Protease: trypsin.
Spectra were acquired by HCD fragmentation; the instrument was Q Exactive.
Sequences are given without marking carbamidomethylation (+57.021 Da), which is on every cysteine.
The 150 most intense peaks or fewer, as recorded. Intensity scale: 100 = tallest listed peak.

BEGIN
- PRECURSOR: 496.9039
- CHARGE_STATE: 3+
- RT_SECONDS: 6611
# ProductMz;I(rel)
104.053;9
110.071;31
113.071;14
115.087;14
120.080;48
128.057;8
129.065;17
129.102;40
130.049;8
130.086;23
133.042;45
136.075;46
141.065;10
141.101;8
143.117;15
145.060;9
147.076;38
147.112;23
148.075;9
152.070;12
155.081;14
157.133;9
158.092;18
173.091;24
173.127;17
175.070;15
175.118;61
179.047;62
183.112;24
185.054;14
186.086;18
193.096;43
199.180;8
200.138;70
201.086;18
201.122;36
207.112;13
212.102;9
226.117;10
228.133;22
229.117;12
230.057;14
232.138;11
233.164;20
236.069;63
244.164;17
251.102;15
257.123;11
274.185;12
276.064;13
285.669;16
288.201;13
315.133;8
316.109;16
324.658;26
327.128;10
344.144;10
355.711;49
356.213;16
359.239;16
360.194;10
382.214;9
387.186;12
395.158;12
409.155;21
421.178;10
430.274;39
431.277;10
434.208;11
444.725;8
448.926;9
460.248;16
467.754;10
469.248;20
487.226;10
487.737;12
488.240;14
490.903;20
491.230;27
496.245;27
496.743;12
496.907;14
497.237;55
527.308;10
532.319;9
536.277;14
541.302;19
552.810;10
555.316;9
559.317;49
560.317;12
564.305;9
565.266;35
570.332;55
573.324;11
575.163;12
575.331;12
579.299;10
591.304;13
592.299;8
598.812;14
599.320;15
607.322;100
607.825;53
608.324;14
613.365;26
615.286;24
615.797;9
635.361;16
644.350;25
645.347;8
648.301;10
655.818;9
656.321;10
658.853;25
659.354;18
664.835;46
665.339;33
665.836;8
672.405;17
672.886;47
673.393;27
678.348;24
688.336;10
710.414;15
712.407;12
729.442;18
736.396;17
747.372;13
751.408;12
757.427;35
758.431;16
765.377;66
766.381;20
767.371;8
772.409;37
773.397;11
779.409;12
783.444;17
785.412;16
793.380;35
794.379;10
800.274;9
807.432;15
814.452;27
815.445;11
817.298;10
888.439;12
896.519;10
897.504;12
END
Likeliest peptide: CDCRPQLEAALR (very high)
Precursor error: -5.0 ppm
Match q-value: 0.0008
Neutral mass: 1487.690 Da
Assignments:
mz,ion
133.04,a(1)
158.09,y(1)-17
175.12,y(1)
276.06,b(2)
288.20,y(2)
359.24,y(3)
409.16,b(6)^2+
430.27,y(4)
431.28,y(4) isotope
490.90,precursor-18^3+
491.23,precursor-17^3+
496.91,precursor^3+
527.31,y(9)^2+
541.30,y(5)-18
559.32,y(5)
560.32,y(5) isotope
575.16,b(4)-17
598.81,y(10)-17^2+
599.32,y(10)-17^2+ isotope
607.32,y(10)^2+
607.83,y(10)^2+ isotope
608.32,y(10)^2+ 2nd isotope
656.32,y(11)-17^2+
664.84,y(11)^2+
665.34,y(11)^2+ isotope
665.84,y(11)^2+ 2nd isotope
672.41,y(6)
800.27,b(6)-17
817.30,b(6)
897.50,y(8)